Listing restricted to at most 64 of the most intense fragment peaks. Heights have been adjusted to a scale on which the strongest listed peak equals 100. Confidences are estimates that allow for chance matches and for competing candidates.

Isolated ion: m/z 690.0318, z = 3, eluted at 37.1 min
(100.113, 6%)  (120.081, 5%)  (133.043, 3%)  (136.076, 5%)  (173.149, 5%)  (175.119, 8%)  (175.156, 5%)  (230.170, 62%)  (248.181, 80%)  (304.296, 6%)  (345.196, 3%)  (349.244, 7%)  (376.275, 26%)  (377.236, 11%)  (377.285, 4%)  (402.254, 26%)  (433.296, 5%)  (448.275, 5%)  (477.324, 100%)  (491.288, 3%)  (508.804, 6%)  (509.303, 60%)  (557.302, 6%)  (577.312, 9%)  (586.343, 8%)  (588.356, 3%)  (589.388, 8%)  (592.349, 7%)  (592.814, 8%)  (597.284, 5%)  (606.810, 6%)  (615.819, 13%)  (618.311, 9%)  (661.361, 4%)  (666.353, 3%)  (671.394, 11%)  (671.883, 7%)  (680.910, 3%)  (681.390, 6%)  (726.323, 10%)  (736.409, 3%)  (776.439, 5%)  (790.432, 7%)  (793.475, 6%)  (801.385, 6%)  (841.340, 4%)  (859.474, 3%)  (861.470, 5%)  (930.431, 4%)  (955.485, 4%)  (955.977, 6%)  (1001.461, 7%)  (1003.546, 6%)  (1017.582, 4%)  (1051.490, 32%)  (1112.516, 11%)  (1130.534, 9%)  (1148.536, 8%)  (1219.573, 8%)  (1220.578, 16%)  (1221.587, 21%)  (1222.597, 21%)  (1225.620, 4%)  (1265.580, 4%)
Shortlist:
#1 (tmt)-K(tmt)TDVDPLDEVC(cam)YR [0.99]
Mods: a TMT 6/10/11-plex tag on the N-terminus, a TMT 6/10/11-plex tag on K1 and carbamidomethylation on C11 | Formula: C84[13C]8H148N20[15N]2O29S | Error: +1.1 ppm | Matched intensity: 29% | Protein's organism: Rattus norvegicus | Neutral mass: 2067.074 Da
What each peak is: 133.04 = immonium C(cam) | 136.08 = immonium Y | 175.12 = y1 | 230.17 = cleaved tag | 402.25 = b3(2+) | 509.30 = b5(2+) | 597.28 = y4 | 671.88 = b8(2+) | 726.32 = y5 | 736.41 = b9(2+) | 1051.49 = y8 | 1265.58 = y10
Probable second peptide in the scan: (tmt)-FGGALDAAAK(tmt) (2+), giving 376.28 = y1 | 589.39 = y4 | 790.43 = b6 | 861.47 = b7 | 1003.55 = b9

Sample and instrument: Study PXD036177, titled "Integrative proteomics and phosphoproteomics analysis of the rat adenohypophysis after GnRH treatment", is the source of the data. The sample originates from Rattus norvegicus. Recorded for this sample: material: adenohypophysis; multiplexed conditions: negative control and GnRH (gonadorelin) treated. The proteins had been digested by trypsin. The spectra come from Q Exactive HF, and fragmentation was by HCD.